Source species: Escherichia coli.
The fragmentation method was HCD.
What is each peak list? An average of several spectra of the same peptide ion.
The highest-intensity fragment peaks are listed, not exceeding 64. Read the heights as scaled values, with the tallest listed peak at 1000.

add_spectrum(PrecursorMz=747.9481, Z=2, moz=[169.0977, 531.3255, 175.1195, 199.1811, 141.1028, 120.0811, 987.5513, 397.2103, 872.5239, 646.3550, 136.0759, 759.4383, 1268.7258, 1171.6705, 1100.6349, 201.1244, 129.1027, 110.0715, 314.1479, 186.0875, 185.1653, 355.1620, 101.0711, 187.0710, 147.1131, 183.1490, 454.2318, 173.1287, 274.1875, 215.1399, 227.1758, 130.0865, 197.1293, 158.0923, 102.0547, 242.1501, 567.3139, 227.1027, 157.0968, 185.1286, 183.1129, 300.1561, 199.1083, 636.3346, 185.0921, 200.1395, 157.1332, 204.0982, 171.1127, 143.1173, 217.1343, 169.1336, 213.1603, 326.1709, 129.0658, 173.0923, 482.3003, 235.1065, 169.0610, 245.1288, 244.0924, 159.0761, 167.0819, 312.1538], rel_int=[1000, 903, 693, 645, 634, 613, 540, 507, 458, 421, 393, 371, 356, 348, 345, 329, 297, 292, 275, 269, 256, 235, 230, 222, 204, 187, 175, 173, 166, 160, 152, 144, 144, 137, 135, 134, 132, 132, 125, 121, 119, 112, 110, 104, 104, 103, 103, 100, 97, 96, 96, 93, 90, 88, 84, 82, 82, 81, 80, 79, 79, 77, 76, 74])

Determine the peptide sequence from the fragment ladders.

The precursor, m/z 747.9481 with charge state 2+, has neutral mass 1493.882 Da.

Series: y; read from: C-terminus; start: water plus a proton (19.018):
y1 175.1195: +156.1017 = R
y2 274.1875: +99.0680 = V
y 531.3255: +257.1380 = a gap that could be E + K, or R + T
y 646.3550: +115.0295 = D
y 759.4383: +113.0833 = L/I
y 872.5239: +113.0856 = L/I
y 987.5513: +115.0274 = D
y 1100.6349: +113.0836 = L/I
y 1171.6705: +71.0356 = A
y 1268.7258: +97.0553 = P
Last y ion to whole peptide (MH+): 226.16 = perhaps L/I + L/I

What the steps support is <226.16>PALDLLD<257.1380>VR; they leave the rest open. Mass does not tell L from I, so L stands for either.

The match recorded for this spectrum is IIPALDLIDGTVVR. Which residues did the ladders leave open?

Gap 226.16 -> II (226.168)
Gap 257.1380 -> GTV (257.138)
The peptide's calculated mass is 1493.882 Da.

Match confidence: 99%
Explained peaks: {"y5": 531.33, "y1": 175.12, "a2": 199.18, "y9": 987.55, "int PALD": 397.21, "y8": 872.52, "y6": 646.36, "y7": 759.44, "y12": 1268.73, "y11": 1171.67, "y10": 1100.63, "y2": 274.19, "b2": 227.18, "y1-NH3": 158.09, "int ALD": 300.16}